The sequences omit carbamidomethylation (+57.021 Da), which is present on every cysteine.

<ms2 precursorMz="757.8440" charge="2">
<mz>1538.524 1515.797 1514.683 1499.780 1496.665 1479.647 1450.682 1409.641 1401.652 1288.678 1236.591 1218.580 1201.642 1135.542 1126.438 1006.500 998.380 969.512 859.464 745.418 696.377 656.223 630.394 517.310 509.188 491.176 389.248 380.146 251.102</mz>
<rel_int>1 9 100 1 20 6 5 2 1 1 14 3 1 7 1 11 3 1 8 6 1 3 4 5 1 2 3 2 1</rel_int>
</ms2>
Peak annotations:
- 389.248: y2 +K[+86.0368]R
- 517.310: y3 +Q
- 630.394: y4 +L
- 745.418: y5 +D
- 859.464: y6 +N
- 1006.500: y7 +M[+15.9949]
- 1135.542: y8 +E
- 1236.591: y9 +T
- 380.146: b3 +DYT
- 509.188: b4 +E
- 656.223: b5 +M[+15.9949]
- 998.380: b8 +NDL
- 1126.438: b9 +Q
- 1218.580: y9-H2O
- 491.176: b4-H2O
- 251.102: a2
- 1514.683: parent
Possible sequences:
  DYTEM[+15.9949]NDLQK[+86.0368]R (strong, 90%)
Modified residues: oxidation on M5 and hydroxyisobutyrylation on K10
Chemical formula: C62H99N17O25S
Theoretical neutral mass: 1513.6719 Da
Precursor mass error: +1.0 ppm
Share of listed intensity explained: 78%
Cleavages seen: 8 of 10
Species: Mus musculus
Order taken from the database: D1-Y2, K10-R11

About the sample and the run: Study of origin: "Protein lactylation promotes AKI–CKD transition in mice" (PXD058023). This one is from Mus musculus. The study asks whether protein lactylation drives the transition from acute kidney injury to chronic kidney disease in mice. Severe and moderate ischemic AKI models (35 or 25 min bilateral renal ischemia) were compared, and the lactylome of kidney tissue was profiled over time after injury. Kidney tissue ground in liquid nitrogen and lysed in 8 M urea with deacetylase inhibitors (NAM, TSA). Proteins reduced with DTT, alkylated with iodoacetamide and digested with trypsin. Lactyl-lysine peptides enriched, analysed by LC-MS/MS on a timsTOF Pro. The sample: material: kidney. Proteolysis was carried out with trypsin. Instrument = timsTOF Pro. Processing: isotope clusters collapsed and converted to charge 1; other peaks left as measured.